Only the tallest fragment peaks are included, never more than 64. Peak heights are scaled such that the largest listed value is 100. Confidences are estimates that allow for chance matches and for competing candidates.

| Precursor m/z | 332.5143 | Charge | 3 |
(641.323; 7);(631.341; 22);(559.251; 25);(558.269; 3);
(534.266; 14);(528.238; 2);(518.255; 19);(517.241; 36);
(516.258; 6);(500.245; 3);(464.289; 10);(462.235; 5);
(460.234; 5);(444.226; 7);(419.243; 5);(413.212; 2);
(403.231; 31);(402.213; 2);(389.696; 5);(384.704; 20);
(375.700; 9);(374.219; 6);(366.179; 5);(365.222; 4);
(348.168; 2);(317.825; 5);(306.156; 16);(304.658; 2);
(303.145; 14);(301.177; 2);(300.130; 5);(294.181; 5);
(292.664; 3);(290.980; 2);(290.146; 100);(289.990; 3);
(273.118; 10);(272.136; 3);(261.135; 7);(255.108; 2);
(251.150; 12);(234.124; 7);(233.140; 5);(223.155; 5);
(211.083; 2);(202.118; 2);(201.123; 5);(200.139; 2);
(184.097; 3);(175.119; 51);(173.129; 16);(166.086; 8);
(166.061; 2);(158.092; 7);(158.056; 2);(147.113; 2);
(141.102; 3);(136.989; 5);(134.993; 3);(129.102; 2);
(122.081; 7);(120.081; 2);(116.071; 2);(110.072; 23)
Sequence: NIHLN[Deamidated]LDR, 0.99
PTMs: deamidation on N5
Molecular formula: C42H70N14O14
Theoretical neutral mass: 994.5196 Da
Precursor mass error: +1.5 ppm
Share of listed intensity explained: 53%
Protein match: RNA-binding protein 8A (RBM8A, Q9Y5S9)
Location: 101-108
Neutral mass: 994.521 Da
Explained peaks: y2 290.146, y1 175.119, y3 403.231, immonium H 110.072, y5 631.341, y6 2+ 384.704, y4 518.255, int. IH 251.150, y2-NH3 273.118, y6-H2O 2+ 375.700, y1-NH3 158.092, int. HLN[Deamidated] 366.179, int. IH-CO 223.155, y2-H2O 272.136, y4-H2O 500.245, b3-NH3 348.168, a2 200.139, y3 2+ 202.118

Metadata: The sample analysed here came from Homo sapiens. The enzyme used for digestion was trypsin. Spectra were acquired by HCD fragmentation.